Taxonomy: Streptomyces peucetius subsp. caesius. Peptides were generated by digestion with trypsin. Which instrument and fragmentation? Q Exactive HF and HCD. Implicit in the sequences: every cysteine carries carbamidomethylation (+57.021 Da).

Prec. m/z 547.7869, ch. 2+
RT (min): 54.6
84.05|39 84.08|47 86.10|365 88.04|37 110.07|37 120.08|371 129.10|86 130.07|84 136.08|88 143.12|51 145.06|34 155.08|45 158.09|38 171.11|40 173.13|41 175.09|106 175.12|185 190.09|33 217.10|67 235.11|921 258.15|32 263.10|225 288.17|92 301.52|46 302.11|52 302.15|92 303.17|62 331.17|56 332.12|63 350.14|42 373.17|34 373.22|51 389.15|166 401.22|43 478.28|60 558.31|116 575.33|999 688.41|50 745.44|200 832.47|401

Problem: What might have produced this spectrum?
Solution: DFSGLPGFVR [0.99]

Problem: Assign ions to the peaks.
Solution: 175.12 y1; 478.28 y4; 575.33 y5; 288.17 y5²⁺; 688.41 y6; 745.44 y7; 373.22 y7²⁺; 832.47 y8; 263.10 b2; 350.14 b3; 158.09 y1-NH3; 558.31 y5-NH3; 332.12 b3-H2O; 389.15 b4-H2O; 88.04 a1; 235.11 a2; 143.12 int. GL-CO; 145.06 int. SG; 155.08 int. PG; 171.11 int. GL; 258.15 int. SGL; 302.15 int. PGF; 401.22 int. PGFV; 86.10 immonium L/I; 120.08 immonium F

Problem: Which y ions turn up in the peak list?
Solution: y1, y4, y5, y6, y7 and y8.

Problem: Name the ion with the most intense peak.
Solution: The ion at m/z 575.33 is y5, corresponding to the last 5 residues (PGFVR), charge 1+.

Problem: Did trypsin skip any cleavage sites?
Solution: Count: 0.